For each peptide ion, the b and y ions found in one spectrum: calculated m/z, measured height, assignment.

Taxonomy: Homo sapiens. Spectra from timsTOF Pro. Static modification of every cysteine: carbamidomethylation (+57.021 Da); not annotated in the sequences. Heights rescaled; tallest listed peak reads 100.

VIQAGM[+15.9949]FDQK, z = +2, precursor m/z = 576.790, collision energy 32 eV
  275.171 / 40 <y2>
  341.218 / 21 <b3>
  390.198 / 23 <y3>
  412.255 / 20 <b4>
  469.277 / 3 <b5>
  537.267 / 41 <y4>
  684.302 / 16 <y5>
  741.324 / 66 <y6>
  763.381 / 3 <b7>
  812.361 / 100 <y7>
  878.408 / 3 <b8>
  940.419 / 38 <y8>
  1006.466 / 8 <b9>
  1053.503 / 4 <y9>

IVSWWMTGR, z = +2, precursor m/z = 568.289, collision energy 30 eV
  300.192 / 30 <b3>
  464.229 / 100 <y4>
  650.308 / 56 <y5>
  803.391 / 42 <b6>
  836.387 / 33 <y6>
  904.439 / 26 <b7>
  923.419 / 79 <y7>
  1022.488 / 43 <y8>

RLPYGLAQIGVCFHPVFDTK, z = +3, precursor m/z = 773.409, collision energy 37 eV
  248.160 / 91 <y2>
  270.192 / 29 <b2>
  350.711 / 39 <b6²⁺>
  363.187 / 23 <y3>
  386.229 / 63 <b7²⁺>
  422.222 / 26 <y7²⁺>
  450.259 / 30 <b8²⁺>
  495.756 / 17 <y8²⁺>
  506.801 / 32 <b9²⁺>
  510.256 / 30 <y4>
  530.309 / 24 <b4>
  535.311 / 41 <b10²⁺>
  575.771 / 31 <y9²⁺>
  584.846 / 23 <b11²⁺>
  587.330 / 59 <b5>
  609.324 / 22 <y5>
  625.305 / 19 <y10²⁺>
  653.816 / 40 <y11²⁺>
  664.861 / 21 <b12²⁺>
  700.414 / 78 <b6>
  706.377 / 100 <y6>
  710.358 / 30 <y12²⁺>
  738.395 / 13 <b13²⁺>
  771.451 / 38 <b7>
  774.387 / 20 <y13²⁺>
  806.924 / 30 <b14²⁺>
  843.436 / 20 <y7>
  855.451 / 8 <b15²⁺>
  899.510 / 21 <b8>
  904.985 / 33 <b16²⁺>
  976.490 / 15 <y17²⁺>
  978.519 / 22 <b17²⁺>
  990.504 / 50 <y8>
  1012.594 / 19 <b9>
  1025.017 / 30 <y18²⁺>
  1036.033 / 67 <b18²⁺>
  1069.615 / 29 <b10>
  1086.557 / 26 <b19²⁺>
  1150.535 / 52 <y9>
  1168.684 / 25 <b11>
  1249.603 / 21 <y10>
  1306.625 / 14 <y11>
  1328.714 / 4 <b12>
  1419.709 / 23 <y12>
  1475.783 / 25 <b13>

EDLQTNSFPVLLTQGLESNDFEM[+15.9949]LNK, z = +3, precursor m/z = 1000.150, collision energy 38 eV
  261.156 / 48 <y2>
  358.161 / 63 <b3>
  374.240 / 58 <y3>
  486.219 / 39 <b4>
  521.275 / 53 <y4>
  587.267 / 86 <b5>
  621.769 / 61 <y10²⁺>
  650.318 / 30 <y5>
  701.310 / 86 <b6>
  706.822 / 100 <y12²⁺>
  770.851 / 44 <y13²⁺>
  788.342 / 79 <b7>
  797.386 / 24 <y6>
  821.375 / 58 <y14²⁺>
  934.459 / 60 <y16²⁺>
  935.411 / 79 <b8>
  983.993 / 68 <y17²⁺>
  1026.456 / 71 <y8>
  1032.520 / 44 <y18²⁺>
  1106.054 / 62 <y19²⁺>
  1113.488 / 72 <y9>
  1131.532 / 37 <b10>
  1206.591 / 58 <y21²⁺>
  1242.531 / 24 <y10>
  1244.616 / 28 <b11>
  1257.115 / 36 <y22²⁺>
  1355.615 / 26 <y11>
  1357.700 / 48 <b12>
  1412.636 / 29 <y12>

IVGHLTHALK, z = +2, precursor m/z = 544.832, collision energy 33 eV
  213.160 / 38 <b2>
  260.197 / 22 <y2>
  331.234 / 44 <y3>
  407.240 / 72 <b4>
  468.293 / 47 <y4>
  520.324 / 43 <b5>
  569.341 / 86 <y5>
  621.372 / 12 <b6>
  682.425 / 100 <y6>
  758.431 / 35 <b7>
  819.484 / 28 <y7>
  829.468 / 48 <b8>
  876.505 / 65 <y8>
  942.552 / 35 <b9>
  975.573 / 13 <y9>

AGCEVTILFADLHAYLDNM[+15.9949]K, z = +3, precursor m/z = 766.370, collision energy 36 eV
  289.096 / 53 <b3>
  294.148 / 22 <y2>
  408.191 / 51 <y3>
  418.139 / 41 <b4>
  504.234 / 34 <y8²⁺>
  517.208 / 33 <b5>
  523.218 / 29 <y4>
  560.776 / 22 <y9²⁺>
  618.255 / 74 <b6>
  618.290 / 44 <y10²⁺>
  636.302 / 12 <y5>
  653.808 / 51 <y11²⁺>
  714.353 / 23 <b13²⁺>
  727.343 / 32 <y12²⁺>
  731.339 / 40 <b7>
  783.885 / 100 <y13²⁺>
  799.365 / 30 <y6>
  840.427 / 30 <y14²⁺>
  844.423 / 7 <b8>
  870.403 / 24 <y7>
  890.951 / 93 <y15²⁺>
  940.485 / 31 <y16²⁺>
  945.459 / 15 <b17²⁺>
  991.492 / 35 <b9>
  1005.006 / 39 <y17²⁺>
  1007.461 / 13 <y8>
  1120.546 / 13 <y9>
  1235.573 / 26 <y10>
  1306.610 / 12 <y11>
  1453.678 / 6 <y12>

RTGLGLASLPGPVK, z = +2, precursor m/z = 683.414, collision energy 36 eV
  246.181 / 23 <y2>
  343.234 / 20 <y3>
  400.255 / 20 <y4>
  485.283 / 24 <b5>
  497.308 / 100 <y5>
  598.367 / 25 <b6>
  610.392 / 20 <y6>
  669.404 / 17 <b7>
  697.424 / 23 <y7>
  756.436 / 26 <b8>
  869.520 / 50 <b9>
  966.573 / 17 <b10>
  1023.595 / 9 <b11>
  1108.672 / 30 <y12>
  1219.716 / 5 <b13>

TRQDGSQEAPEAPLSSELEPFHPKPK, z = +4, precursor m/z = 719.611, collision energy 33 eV
  244.166 / 42 <y2>
  372.261 / 38 <y3>
  386.215 / 38 <b3>
  387.180 / 38 <b7²⁺>
  425.750 / 58 <y7²⁺>
  451.702 / 100 <b8²⁺>
  469.313 / 28 <y4>
  501.242 / 32 <b4>
  535.747 / 64 <b10²⁺>
  558.263 / 31 <b5>
  606.372 / 40 <y5>
  635.787 / 39 <b12²⁺>
  645.295 / 58 <b6>
  698.367 / 52 <y12²⁺>
  773.354 / 28 <b7>
  803.435 / 64 <y14²⁺>
  850.493 / 14 <y7>
  902.396 / 57 <b8>
  903.475 / 14 <y16²⁺>
  952.002 / 43 <y17²⁺>
  973.433 / 16 <b9>
  1052.042 / 36 <y19²⁺>
  1395.727 / 28 <y12>

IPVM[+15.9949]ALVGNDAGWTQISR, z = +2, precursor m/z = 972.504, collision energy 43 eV
  211.144 / 94 <b2>
  262.151 / 22 <y2>
  310.213 / 18 <b3>
  375.235 / 63 <y3>
  457.248 / 49 <b4>
  503.294 / 100 <y4>
  528.285 / 40 <b5>
  604.341 / 55 <y5>
  641.369 / 90 <b6>
  740.438 / 49 <b7>
  797.459 / 59 <b8>
  847.442 / 30 <y7>
  911.502 / 66 <b9>
  1026.529 / 45 <b10>
  1033.506 / 65 <y9>
  1147.549 / 68 <y10>
  1154.587 / 35 <b12>
  1204.571 / 12 <y11>
  1416.723 / 47 <y13>
  1487.760 / 11 <y14>

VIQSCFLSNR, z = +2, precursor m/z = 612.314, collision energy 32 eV
  341.218 / 66 <b3>
  376.194 / 61 <y3>
  489.278 / 100 <y4>
  636.346 / 64 <y5>
  796.377 / 75 <y6>
  848.433 / 54 <b7>
  883.409 / 55 <y7>
  1011.468 / 66 <y8>

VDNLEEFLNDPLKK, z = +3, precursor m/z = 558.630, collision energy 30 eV
  275.208 / 34 <y2>
  329.146 / 48 <b3>
  442.230 / 37 <b4>
  485.345 / 100 <y4>
  571.272 / 53 <b5>
  600.372 / 8 <y5>
  616.830 / 37 <y10²⁺>
  673.372 / 45 <y11²⁺>
  700.315 / 23 <b6>
  714.414 / 30 <y6>
  730.393 / 50 <y12²⁺>
  787.907 / 44 <y13²⁺>
  827.499 / 56 <y7>
  974.567 / 6 <y8>
  1074.510 / 14 <b9>
  1103.609 / 60 <y9>
  1232.652 / 26 <y10>